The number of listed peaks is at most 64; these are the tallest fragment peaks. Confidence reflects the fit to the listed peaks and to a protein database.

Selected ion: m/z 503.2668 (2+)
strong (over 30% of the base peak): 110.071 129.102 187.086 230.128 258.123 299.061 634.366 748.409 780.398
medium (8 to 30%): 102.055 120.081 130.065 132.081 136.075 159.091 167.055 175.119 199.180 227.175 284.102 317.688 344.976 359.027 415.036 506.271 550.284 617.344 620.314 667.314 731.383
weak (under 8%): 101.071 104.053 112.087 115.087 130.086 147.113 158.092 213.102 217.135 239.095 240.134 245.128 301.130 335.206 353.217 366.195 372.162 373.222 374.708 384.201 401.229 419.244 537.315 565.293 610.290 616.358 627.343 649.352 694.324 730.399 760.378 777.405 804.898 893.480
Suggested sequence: AWNPFRSK
Chance of being right: 95%
Modified residues: none; Source protein: rRNA 2'-O-methyltransferase fibrillarin (FBL, P22087); Location: 136-143
Fragment assignments: 112.087 is imm. R-NH3 | 120.081 is imm. F | 129.102 is y1-H2O | 130.086 is y1-NH3 | 147.113 is y1 | 159.091 is imm. W | 217.135 is internal PF-CO | 230.128 is a2 | 245.128 is internal PF | 258.123 is b2 | 301.130 is internal WN | 317.688 is y5^2+ | 366.195 is y6-NH3^2+ | 372.162 is b3 | 373.222 is y3-NH3 | 374.708 is y6^2+ | 401.229 is internal PFR | 537.315 is y4 | 616.358 is y5-H2O | 617.344 is y5-NH3 | 634.366 is y5 | 730.399 is y6-H2O | 731.383 is y6-NH3 | 748.409 is y6

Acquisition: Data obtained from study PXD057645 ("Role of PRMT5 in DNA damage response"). Sample origin: Homo sapiens. The proteins were cleaved with trypsin. For these measurements the instrument was Orbitrap Exploris 240 and fragmentation was done by HCD.